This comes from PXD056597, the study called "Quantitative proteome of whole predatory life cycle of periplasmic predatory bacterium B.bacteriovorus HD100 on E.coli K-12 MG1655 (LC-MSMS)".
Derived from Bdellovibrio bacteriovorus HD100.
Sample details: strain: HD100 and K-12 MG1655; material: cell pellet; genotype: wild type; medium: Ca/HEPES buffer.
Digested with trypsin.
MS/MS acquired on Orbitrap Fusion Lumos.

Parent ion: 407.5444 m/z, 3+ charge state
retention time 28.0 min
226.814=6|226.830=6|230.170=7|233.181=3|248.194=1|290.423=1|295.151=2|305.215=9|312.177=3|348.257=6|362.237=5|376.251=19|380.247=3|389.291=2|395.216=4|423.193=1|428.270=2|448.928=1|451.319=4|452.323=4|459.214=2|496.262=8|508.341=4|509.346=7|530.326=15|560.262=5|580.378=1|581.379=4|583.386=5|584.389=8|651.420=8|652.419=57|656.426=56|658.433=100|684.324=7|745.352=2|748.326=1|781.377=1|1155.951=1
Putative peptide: [TMTpro]-APGMTM[Oxidation]HR
Posterior probability: 90%
Theoretical neutral mass: 1219.6126 Da
Mass error: -1.0 ppm
Bonds covered: 6 of 7
Protein match: Cytochrome c oxidase subunit 1 (ctaD, Q6MR14)
Location: 190-197
Organism: Bdellovibrio bacteriovorus
Measured neutral mass: 1219.611 Da
Ions assigned: 295.15 y2-17; 305.22 intact tag; 312.18 y2; 348.26 a1; 376.25 b1; 395.22 y3-64; 423.19 y7(2+); 459.21 y3; 496.26 y4-64; 530.33 b3; 560.26 y4; 684.32 y6-64; 748.33 y6; 781.38 y7-64